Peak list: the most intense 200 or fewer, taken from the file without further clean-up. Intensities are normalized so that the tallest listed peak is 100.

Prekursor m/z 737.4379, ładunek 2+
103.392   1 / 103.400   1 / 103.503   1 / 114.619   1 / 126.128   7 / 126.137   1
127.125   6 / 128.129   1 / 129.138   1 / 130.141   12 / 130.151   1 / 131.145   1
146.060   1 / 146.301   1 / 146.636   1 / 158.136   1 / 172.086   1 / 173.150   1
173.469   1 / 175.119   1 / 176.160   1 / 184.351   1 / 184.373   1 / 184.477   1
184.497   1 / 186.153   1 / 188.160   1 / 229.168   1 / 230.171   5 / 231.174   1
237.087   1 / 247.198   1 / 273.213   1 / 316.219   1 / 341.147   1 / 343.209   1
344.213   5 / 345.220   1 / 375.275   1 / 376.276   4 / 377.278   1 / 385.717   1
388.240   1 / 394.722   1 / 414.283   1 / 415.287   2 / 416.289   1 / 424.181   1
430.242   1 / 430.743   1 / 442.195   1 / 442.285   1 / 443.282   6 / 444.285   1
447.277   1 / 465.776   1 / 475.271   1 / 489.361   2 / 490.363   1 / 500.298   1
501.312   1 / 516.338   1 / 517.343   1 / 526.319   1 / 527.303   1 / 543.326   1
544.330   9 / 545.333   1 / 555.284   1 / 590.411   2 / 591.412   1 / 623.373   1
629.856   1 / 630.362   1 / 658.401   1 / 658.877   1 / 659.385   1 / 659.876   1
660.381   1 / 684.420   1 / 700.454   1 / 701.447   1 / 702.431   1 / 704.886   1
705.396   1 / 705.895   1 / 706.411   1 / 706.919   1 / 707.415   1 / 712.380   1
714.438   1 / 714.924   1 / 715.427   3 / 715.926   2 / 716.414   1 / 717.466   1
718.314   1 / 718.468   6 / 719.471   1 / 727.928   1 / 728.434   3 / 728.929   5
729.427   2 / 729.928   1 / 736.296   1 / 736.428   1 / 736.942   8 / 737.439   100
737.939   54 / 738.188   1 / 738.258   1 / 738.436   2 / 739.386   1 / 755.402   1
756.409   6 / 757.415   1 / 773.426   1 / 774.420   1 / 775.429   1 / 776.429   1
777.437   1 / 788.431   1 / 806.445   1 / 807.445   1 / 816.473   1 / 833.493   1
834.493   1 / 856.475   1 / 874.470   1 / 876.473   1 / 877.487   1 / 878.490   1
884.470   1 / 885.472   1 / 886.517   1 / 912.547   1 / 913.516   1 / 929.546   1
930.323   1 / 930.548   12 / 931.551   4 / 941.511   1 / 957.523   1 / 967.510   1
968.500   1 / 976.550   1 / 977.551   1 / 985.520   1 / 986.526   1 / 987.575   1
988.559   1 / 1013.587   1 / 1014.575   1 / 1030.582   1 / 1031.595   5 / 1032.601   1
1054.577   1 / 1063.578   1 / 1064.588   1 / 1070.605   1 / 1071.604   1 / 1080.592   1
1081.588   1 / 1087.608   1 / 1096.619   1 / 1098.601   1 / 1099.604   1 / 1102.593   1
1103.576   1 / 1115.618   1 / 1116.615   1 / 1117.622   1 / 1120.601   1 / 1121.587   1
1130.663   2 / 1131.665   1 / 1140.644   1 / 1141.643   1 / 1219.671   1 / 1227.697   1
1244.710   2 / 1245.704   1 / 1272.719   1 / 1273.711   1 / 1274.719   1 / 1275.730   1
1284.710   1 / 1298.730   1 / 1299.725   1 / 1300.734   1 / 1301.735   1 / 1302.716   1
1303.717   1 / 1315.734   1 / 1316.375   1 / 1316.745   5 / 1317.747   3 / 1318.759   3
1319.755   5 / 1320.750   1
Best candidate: [TMT6plex]-NVTPDQTLK[TMT6plex] - 0.99
Chemical formula: C59[13C]8H114N14[15N]2O20; Precursor error: +0.5 ppm; Intensity explained: 82%; Bond coverage: 8 of 8; From protein: Uncharacterized protein (CHLRE_17g705000v5, A8IPQ9); Organism: Chlamydomonas reinhardtii; Measured neutral mass: 1472.861 Da; Order not fixed by the main ion series: none
Peak assignments:
| m/z | ion |
|---|---|
| 737.439 | precursor^2 |
| 737.939 | precursor^2 iso1 |
| 130.141 | reporter |
| 930.548 | y6 |
| 544.330 | b3 |
| 126.128 | reporter |
| 127.125 | reporter |
| 718.468 | y4 |
| 756.409 | b5 |
| 443.282 | b2 |
| 728.929 | precursor-NH3^2 |
| 344.213 | b1 |
| 230.171 | cleaved tag |
| 1031.595 | y7 |
| 376.276 | y1 |
| 931.551 | y6 iso1 |
| 728.434 | precursor-H2O^2 |
| 415.287 | a2 |
| 729.427 | precursor-NH3^2 iso1 |
| 1130.663 | y8 |
| 738.436 | precursor^2 iso2 |
| 489.361 | y2 |
| 590.411 | y3 |
| 985.520 | b7 |
| 1032.601 | y7 iso1 |
| 1098.601 | b8 |
| 757.415 | b5 iso1 |
| 545.333 | b3 iso1 |
| 884.470 | b6 |
| 719.471 | y4 iso1 |
| 701.447 | y4-NH3 |
| 833.493 | y5 |
| 1131.665 | y8 iso1 |
| 516.338 | a3 |
| 444.285 | b2 iso1 |
| 316.219 | a1 |
| 526.319 | b3-H2O |
| 1099.604 | b8 iso1 |
| 986.526 | b7 iso1 |
| 129.138 | reporter |
| 700.454 | y4-H2O |
| 885.472 | b6 iso1 |
| 377.278 | y1 iso1 |
| 131.145 | reporter |
| 1070.605 | a8 |
| 128.129 | reporter |
| 1080.592 | b8-H2O |
| 913.516 | y6-NH3 |
| 345.220 | b1 iso1 |
| 465.776 | y6^2 |
| 1013.587 | y7-H2O |
| 442.195 | TPDQ internal |
| 416.289 | a2 iso1 |
| 834.493 | y5 iso1 |
| 341.147 | PDQ internal |
| 231.174 | cleaved tag iso1 |
| 739.386 | b5-NH3 |
| 729.928 | precursor-NH3^2 iso2 |
| 856.475 | a6 |
| 967.510 | b7-H2O |
| 591.412 | y3 iso1 |
| 527.303 | b3-NH3 |
| 957.523 | a7 |
| 490.363 | y2 iso1 |
| 1081.588 | b8-H2O iso1 |
| 816.473 | y5-NH3 |
| 517.343 | a3 iso1 |
| 623.373 | b4-H2O |
| 1014.575 | y7-NH3 |
| 1071.604 | a8 iso1 |

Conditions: The sample was taken from Chlamydomonas reinhardtii. Conditions of this sample: material: extracellular vesicles from culture medium. Enzyme used for proteolysis: trypsin. Instrument: Orbitrap Fusion (fragmentation by HCD).